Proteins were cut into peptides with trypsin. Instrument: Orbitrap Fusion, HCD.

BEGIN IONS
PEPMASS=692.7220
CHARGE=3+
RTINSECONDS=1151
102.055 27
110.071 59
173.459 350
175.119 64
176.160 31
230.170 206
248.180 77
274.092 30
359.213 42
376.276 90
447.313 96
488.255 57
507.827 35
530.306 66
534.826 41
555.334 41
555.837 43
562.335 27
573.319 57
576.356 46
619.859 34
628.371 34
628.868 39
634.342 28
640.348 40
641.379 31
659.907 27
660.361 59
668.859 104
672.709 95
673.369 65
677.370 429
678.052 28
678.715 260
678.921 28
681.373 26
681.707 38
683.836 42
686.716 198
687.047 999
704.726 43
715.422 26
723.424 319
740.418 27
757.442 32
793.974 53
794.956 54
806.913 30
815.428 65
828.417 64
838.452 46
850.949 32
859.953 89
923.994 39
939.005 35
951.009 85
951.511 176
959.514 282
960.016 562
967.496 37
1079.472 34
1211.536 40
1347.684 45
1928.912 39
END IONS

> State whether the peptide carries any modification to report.
Yes, a TMT 6/10/11-plex tag on the N-terminus and a TMT 6/10/11-plex tag on K13.

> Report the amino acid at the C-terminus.
K = lysine.

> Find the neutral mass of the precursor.
Multiplying (m/z − 1.00728) by 3 gives a neutral mass of 2075.144 Da.

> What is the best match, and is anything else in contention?
(+229.16)-EELRPVREDFEAK(+229.16)
Confidence: 0.99

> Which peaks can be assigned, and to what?
687.047 = p-17^3+, 677.370 = b9^2+, 723.424 = y4, 230.170 = tag ion, 686.716 = p-18^3+, 668.859 = b9-17^2+, 447.313 = y2, 376.276 = y1, 530.306 = y11^3+, 815.428 = b11^2+, 660.361 = y9^2+, 573.319 = y12^3+, 488.255 = b2, 794.956 = y11^2+, 838.452 = y5, 576.356 = y3, 555.837 = b7^2+ iso1, 359.213 = b1, 555.334 = b7^2+, 967.496 = y6, 619.859 = b8^2+, 757.442 = b4, 850.949 = b12^2+, 806.913 = b11-17^2+, 102.055 = imm E, 740.418 = b4-17